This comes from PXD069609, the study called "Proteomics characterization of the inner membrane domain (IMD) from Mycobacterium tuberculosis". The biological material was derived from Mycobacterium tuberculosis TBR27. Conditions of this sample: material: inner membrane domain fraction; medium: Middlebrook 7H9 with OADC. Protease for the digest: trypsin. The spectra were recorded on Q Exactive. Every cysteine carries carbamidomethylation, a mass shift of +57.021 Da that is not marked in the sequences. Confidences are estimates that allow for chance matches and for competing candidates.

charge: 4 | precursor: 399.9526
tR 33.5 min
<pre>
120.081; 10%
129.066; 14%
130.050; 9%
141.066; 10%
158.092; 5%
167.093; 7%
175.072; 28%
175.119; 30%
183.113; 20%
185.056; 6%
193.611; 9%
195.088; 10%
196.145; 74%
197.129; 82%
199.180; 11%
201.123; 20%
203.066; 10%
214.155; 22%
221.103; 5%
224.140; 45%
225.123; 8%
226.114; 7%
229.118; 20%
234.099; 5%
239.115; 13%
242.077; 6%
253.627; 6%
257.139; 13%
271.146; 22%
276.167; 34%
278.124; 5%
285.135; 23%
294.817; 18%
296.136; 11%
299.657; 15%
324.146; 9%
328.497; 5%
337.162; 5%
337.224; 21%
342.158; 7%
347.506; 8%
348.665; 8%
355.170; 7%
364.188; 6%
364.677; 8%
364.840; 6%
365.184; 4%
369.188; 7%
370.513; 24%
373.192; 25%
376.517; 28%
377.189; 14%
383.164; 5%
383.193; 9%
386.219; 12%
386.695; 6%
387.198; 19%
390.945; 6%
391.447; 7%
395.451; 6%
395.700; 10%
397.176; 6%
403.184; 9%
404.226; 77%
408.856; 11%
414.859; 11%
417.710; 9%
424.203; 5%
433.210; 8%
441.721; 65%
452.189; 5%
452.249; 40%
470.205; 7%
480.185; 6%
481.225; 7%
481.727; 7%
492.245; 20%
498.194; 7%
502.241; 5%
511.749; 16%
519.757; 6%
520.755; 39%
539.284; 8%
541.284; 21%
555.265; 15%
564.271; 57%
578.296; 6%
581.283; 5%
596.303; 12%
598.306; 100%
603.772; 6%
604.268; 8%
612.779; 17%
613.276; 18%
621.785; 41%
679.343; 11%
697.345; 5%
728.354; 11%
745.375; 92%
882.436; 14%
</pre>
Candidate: QLLDSGTHFGHQTR
Certainty: secure, 99%
Precursor error: +0.5 ppm | Share of listed intensity explained: 73% | Backbone bonds with an ion: 11 of 13 | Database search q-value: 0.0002 | Taxon: Mycobacterium tuberculosis | Measured neutral mass: 1595.781 Da | Stretches of unproven order: Q1-L3
Assignments:
598.306  y5
745.375  y6
404.226  y3
441.721  y7(2+)
564.271  y10(2+)
224.140  b2-18
621.785  y11(2+)
452.249  b4-18
520.755  y9(2+)
276.167  y2
175.119  y1
376.517  y10(3+)
175.072  internal DS-28
373.192  y6(2+)
285.135  internal HF
271.146  y4(2+)
214.155  a2
337.224  b3-18
541.284  y4
492.245  y8(2+)
201.123  internal LD-28
229.118  internal LD
387.198  y3-17
613.276  y11-17(2+)
294.817  y7(3+)
612.779  y11-18(2+)
511.749  y9-18(2+)
555.265  y10-18(2+)
299.657  y5(2+)
882.436  y7
239.115  internal TH
257.139  internal HF-28
596.303  b6-18
386.219  y3-18
414.859  y11(3+)
296.136  internal GTH
728.354  y6-17
120.081  F immonium
395.700  p-17(4+)
203.066  internal DS
195.088  internal GH
417.710  b8-18(2+)
193.611  y3-18(2+)
539.284  b5-18
433.210  y7-17(2+)
347.506  y9(3+)
225.123  b2-17
364.677  y6-17(2+)
167.093  internal GH-28
342.158  internal HFG
395.451  p-18(4+)
364.188  y6-18(2+)
185.056  internal DS-18
519.757  b10-18(2+)
581.283  y5-17
697.345  b7-18
328.497  y8(3+)
383.164  internal SGTH
221.103  internal TH-18
278.124  internal GTH-18
158.092  y1-17
365.184  y6-17(2+) M+1